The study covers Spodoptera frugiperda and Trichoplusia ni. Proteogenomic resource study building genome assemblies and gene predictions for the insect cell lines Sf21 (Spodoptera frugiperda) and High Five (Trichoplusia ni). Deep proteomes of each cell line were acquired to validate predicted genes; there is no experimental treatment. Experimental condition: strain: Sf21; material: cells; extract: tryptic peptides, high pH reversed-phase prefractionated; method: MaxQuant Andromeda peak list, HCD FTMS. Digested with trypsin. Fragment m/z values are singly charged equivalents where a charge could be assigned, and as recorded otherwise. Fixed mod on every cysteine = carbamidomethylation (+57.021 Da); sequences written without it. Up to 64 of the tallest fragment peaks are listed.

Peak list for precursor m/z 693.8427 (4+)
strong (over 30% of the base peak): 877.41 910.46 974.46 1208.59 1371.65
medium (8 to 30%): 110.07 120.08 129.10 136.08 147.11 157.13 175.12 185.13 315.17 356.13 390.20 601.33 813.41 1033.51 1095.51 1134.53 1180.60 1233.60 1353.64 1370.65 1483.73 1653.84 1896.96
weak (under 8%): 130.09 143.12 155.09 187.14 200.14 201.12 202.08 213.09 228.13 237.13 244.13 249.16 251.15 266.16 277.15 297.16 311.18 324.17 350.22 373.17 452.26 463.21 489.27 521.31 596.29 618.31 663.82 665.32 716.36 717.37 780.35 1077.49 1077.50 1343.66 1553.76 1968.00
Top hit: VSHKPDTESNLYISNLPPDM(+15.99)TLER - probable
Error: -0.7 ppm; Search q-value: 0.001; Order taken from the database: V1-H3, P5-N10, I13-L16, M20-E23
Fragment assignments:
mz,ion
175.12,y1
665.32,y5
780.35,y6
877.41,y7
974.46,y8
324.17,b3
452.26,b4
1095.51,b10
1208.59,b11
1371.65,b12
601.33,y5-CH4SO
716.36,y6-CH4SO
813.41,y7-CH4SO
910.46,y8-CH4SO
1077.50,b10-H2O
596.29,b11-NH3(2+)
1353.64,b12-H2O
1553.76,b14-H2O
1180.60,a11
1343.66,a12
200.14,NL-CO internal
201.12,IS internal
202.08,SN internal
213.09,PD internal
228.13,NL internal
249.16,LY-CO internal
266.16,HK internal
277.15,LY internal
297.16,SNL-H2O internal
315.17,SNL internal
110.07,immonium H
136.08,immonium Y